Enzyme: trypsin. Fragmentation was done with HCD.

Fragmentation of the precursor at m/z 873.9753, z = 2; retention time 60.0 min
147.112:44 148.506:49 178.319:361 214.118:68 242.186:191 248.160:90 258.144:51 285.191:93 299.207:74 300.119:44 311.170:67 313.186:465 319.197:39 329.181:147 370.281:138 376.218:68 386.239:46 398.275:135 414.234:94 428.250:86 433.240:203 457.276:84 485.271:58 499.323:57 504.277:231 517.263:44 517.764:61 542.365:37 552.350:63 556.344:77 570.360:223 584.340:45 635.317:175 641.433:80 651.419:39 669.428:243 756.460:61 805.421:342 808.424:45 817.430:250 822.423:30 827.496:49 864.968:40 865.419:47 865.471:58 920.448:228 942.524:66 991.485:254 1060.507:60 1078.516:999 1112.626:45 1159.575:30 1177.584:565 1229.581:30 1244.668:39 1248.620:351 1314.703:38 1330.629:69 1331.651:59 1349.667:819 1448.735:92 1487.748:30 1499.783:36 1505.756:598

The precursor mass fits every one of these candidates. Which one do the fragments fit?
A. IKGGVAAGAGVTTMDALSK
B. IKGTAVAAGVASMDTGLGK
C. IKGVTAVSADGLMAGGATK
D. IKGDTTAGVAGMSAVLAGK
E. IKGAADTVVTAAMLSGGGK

C, that is, IKGVTAVSADGLMAGGATK. Looking at matched b and y ions, we get 6 for A, 8 for B, 29 for C, 7 for D and 7 for E.

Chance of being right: 99%
Fragment matches: y1 at 147.11, y2 at 248.16, y3 at 319.20, y4 at 376.22, y5 at 433.24, y6 at 504.28, y7 at 635.32, y9 at 805.42, y10 at 920.45, y11 at 991.49, y12 at 1078.52, y13 at 1177.58, y14 at 1248.62, y15 at 1349.67, y16 at 1448.74, y17 at 1505.76, y18^2 at 817.43, b2 at 242.19, b3 at 299.21, b4 at 398.28, b5 at 499.32, b6 at 570.36, b7 at 669.43, b8 at 756.46, b9 at 827.50, b10 at 942.52, b12 at 1112.63, b14 at 1314.70, b17 at 1499.78, y12-H2O at 1060.51, y13-H2O at 1159.58, y15-H2O at 1331.65, y17-H2O at 1487.75, y18-H2O^2 at 808.42, b6-H2O at 552.35, b7-H2O at 651.42, a4 at 370.28, a6 at 542.37, a7 at 641.43, precursor-H2O^2 at 864.97, GVT internal at 258.14, KGV internal at 285.19, GVTA internal at 329.18, KGVT internal at 386.24, precursor-H2O^2+i at 865.47